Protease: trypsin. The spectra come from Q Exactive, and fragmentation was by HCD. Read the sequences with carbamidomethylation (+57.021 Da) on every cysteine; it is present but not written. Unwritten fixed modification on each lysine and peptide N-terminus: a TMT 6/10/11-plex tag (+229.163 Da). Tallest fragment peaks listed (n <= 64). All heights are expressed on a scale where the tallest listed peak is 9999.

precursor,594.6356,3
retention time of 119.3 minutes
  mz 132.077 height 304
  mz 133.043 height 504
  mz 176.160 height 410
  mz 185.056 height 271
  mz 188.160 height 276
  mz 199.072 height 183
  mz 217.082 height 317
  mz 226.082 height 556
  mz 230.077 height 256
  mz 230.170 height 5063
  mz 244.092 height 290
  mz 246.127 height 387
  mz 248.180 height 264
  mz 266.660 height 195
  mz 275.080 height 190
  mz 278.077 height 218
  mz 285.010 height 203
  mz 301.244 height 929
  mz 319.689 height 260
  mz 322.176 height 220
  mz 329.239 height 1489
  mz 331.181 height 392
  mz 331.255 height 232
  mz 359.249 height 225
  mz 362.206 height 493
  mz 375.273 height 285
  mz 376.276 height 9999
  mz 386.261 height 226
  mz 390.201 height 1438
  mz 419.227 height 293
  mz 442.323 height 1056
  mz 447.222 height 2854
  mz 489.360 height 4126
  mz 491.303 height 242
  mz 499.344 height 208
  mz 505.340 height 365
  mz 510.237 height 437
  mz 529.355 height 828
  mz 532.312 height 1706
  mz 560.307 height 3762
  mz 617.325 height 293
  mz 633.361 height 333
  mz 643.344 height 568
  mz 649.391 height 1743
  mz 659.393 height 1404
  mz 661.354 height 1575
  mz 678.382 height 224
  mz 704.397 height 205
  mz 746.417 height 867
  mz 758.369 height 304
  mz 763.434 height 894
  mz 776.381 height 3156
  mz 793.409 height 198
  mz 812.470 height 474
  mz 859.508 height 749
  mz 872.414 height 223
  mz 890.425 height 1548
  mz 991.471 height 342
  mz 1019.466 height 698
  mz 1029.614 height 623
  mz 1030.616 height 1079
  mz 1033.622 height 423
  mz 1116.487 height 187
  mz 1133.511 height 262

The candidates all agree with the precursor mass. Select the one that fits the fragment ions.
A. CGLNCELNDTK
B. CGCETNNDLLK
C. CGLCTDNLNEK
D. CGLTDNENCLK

D: CGLTDNENCLK. Matched b and y ions per candidate: 4 for A, 4 for B, 4 for C and 12 for D.

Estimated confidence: 99%
Ions assigned:
133.04: imm(C(cam))
199.07: internal-TD-H2O
217.08: internal-TD
226.08: internal-NE-H2O
230.08: internal-DN
230.17: intact tag
244.09: internal-NE
275.08: internal-NC
359.25: y1-NH3
362.21: a1
376.28: y1
390.20: b1
419.23: a2
447.22: b2
489.36: y2
532.31: a3
560.31: b3
633.36: a4
643.34: b4-H2O
649.39: y3
661.35: b4
758.37: b5-H2O
763.43: y4
776.38: b5
872.41: b6-H2O
890.43: b6
991.47: a7
1019.47: b7
1116.49: b8-NH3
1133.51: b8
Likely also present: VLSPADK/2 at m/z 594.37, with b2 442.32, y2 491.30, b3 529.36, y4 659.39, b6 812.47, y6 859.51